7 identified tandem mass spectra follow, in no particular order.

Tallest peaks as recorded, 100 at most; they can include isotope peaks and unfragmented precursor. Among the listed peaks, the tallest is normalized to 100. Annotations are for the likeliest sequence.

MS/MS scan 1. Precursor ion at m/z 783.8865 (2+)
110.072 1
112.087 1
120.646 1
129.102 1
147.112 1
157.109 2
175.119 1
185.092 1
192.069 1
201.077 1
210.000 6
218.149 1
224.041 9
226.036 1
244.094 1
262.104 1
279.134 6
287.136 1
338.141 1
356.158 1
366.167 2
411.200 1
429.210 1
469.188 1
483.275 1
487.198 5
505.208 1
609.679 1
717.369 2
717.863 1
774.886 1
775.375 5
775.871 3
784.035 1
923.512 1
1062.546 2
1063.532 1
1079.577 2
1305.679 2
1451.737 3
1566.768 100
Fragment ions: 262.104 y2 +QD, 483.275 b8^2, 1079.577 b9 +N, 1305.679 b11 +PE, 717.369 b12^2 +Q, 244.094 y2-H2O, 1062.546 b9-NH3, 774.886 precursor-H2O^2, 775.375 precursor-NH3^2, 1566.768 precursor, 112.087 immonium R-NH3, 775.871 precursor-NH3^2 M+1
Rank 1: RGVGYYLRNPEQD (confidence 90%)
Error: -0.1 ppm; Bond coverage: 4 of 12; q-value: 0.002

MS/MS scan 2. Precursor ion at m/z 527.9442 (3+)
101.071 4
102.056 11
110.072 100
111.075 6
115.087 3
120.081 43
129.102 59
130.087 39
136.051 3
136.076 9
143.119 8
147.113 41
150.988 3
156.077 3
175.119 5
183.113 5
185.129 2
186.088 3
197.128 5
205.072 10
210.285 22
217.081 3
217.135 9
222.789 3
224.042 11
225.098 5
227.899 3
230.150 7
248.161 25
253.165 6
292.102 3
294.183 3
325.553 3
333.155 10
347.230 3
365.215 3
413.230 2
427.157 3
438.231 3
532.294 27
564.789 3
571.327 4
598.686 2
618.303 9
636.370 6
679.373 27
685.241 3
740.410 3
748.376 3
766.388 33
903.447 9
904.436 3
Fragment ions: 147.113 y1 +K, 248.161 y2 +T, 347.230 y3 +V, 679.373 y6 +FGQ, 532.294 b4, 766.388 b6 +FS, 903.447 b7 +H, 618.303 b10^2 +FGQ, 129.102 y1-H2O, 130.087 y1-NH3, 230.150 y2-H2O, 253.165 b2-NH3, 748.376 b6-H2O, 186.088 internal GQ, 225.098 internal SH, 333.155 internal FGQ, 101.071 immonium Q, 110.072 immonium H, 120.081 immonium F, 111.075 immonium H M+1
Rank 1: LRFDFSHFGQVTK (confidence 99%)
Error: +0.5 ppm; Bond coverage: 6 of 12; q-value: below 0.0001

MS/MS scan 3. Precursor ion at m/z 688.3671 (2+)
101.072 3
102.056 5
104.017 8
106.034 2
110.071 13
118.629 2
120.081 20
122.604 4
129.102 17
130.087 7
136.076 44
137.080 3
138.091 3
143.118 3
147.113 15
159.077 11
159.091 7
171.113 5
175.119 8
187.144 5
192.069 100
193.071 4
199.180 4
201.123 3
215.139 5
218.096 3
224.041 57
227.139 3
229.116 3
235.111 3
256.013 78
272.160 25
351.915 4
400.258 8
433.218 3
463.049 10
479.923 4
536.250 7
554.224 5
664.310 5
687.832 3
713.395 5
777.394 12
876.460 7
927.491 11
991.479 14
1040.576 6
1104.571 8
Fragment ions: 147.113 y1 +K, 536.250 y5, 664.310 y6 +Q, 777.394 y7 +L, 876.460 y8 +V, 991.479 y9 +D, 1104.571 y10 +I, 159.077 b2 +TG, 272.160 b3 +I, 129.102 y1-H2O, 130.087 y1-NH3, 201.123 y2-NH3, 713.395 y7-CH4SO, 927.491 y9-CH4SO, 1040.576 y10-CH4SO, 101.072 immonium Q
Rank 1: TGIIDVLQNM(ox)GAK (confidence 99%)
Error: +1.4 ppm; Bond coverage: 8 of 12; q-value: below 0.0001

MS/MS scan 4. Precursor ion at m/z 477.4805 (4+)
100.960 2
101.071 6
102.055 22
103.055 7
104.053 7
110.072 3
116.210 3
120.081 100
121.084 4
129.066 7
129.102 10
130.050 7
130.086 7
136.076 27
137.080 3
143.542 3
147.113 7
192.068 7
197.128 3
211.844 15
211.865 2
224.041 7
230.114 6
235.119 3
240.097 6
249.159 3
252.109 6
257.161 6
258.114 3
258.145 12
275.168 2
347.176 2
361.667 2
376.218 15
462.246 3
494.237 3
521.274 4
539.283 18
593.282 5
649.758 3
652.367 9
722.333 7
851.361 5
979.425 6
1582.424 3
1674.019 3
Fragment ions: 147.113 y1 +K, 275.168 y2 +Q, 376.218 y3 +T, 539.283 y4 +Y, 652.367 y5 +I, 593.282 b5, 722.333 b6 +E, 361.667 b6^2, 851.361 b7 +E, 979.425 b8 +Q, 129.102 y1-H2O, 130.086 y1-NH3, 257.161 y2-H2O, 258.145 y2-NH3, 521.274 y4-H2O, 230.114 internal TQ, 235.119 internal PH, 252.109 internal HN, 462.246 internal PHNL, 494.237 internal HNLE, 101.071 immonium Q, 102.055 immonium E, 104.053 immonium M, 110.072 immonium H, 120.081 immonium F, 136.076 immonium Y, 121.084 immonium F M+1, 137.080 immonium Y M+1
Rank 1: MPHNLEEQFEIYTQK (confidence 99%)
Error: -0.1 ppm; Bond coverage: 9 of 14; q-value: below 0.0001

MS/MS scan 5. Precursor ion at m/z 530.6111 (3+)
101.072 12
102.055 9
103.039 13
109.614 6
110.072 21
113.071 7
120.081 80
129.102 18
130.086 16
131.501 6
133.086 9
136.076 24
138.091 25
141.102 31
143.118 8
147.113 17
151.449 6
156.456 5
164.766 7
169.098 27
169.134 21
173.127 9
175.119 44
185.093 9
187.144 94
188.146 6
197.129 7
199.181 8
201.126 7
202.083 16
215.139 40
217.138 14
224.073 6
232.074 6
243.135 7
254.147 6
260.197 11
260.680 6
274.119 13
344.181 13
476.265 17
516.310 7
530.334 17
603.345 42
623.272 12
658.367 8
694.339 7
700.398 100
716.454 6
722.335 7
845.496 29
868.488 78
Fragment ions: 175.119 y1 +R, 516.310 y4 +EVI, 603.345 y5 +S, 700.398 y6 +P, 868.488 y8 +PA, 623.272 b5, 722.335 b6 +V, 217.138 a2, 694.339 a6, 102.055 immonium E, 120.081 immonium F
Rank 1: LMGC[+71.0371]FVPAPSEVIR (confidence 90%)

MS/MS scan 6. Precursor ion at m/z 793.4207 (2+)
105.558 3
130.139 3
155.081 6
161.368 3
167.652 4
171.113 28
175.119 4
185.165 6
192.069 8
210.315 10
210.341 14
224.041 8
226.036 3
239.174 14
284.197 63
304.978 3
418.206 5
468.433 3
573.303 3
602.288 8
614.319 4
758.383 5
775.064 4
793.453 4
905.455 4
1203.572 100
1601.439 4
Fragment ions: 175.119 y1 +R, 614.319 y5, 758.383 y7 +GS, 905.455 y8 +F, 1203.572 y12, 602.288 y12^2, 171.113 b2 +VA, 284.197 b3 +I, 155.081 internal PG
Rank 1: VAIVPGSGFGSPENVR (confidence 90%)
Error: +0.5 ppm; Bond coverage: 7 of 15; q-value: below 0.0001

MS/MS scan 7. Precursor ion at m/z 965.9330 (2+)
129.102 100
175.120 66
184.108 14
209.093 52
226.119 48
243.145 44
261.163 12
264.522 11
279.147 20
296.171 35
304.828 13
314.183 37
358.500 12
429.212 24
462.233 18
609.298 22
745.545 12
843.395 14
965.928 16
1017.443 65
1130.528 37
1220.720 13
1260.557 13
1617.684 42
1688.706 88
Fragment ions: 175.120 y1 +R, 462.233 y4 +TAD, 609.298 y5 +F, 843.395 y7 +AY, 1017.443 y8 +C[+71.0371], 1130.528 y9 +I, 1617.684 y13, 1688.706 y14 +A, 243.145 b2 +NK, 314.183 b3 +A, 429.212 b4 +D, 226.119 b2-NH3, 296.171 b3-H2O, 965.928 precursor^2
Rank 1: NKADENEIC[+71.0371]AYFTADR (confidence 90%)

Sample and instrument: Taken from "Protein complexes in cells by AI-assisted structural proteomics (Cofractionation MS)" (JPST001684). Sample origin: Bacillus subtilis subsp. subtilis str. 168. B. subtilis 168 cells crosslinked in cell with DSSO or untreated, lysed, native size-exclusion co-fractionation, trypsin digestion, C18 cleanup; label-free LC-MS/MS on Q Exactive HF with Ultimate 3000, 90 min gradient; MaxQuant peak lists. Peptides were produced with trypsin as the protease.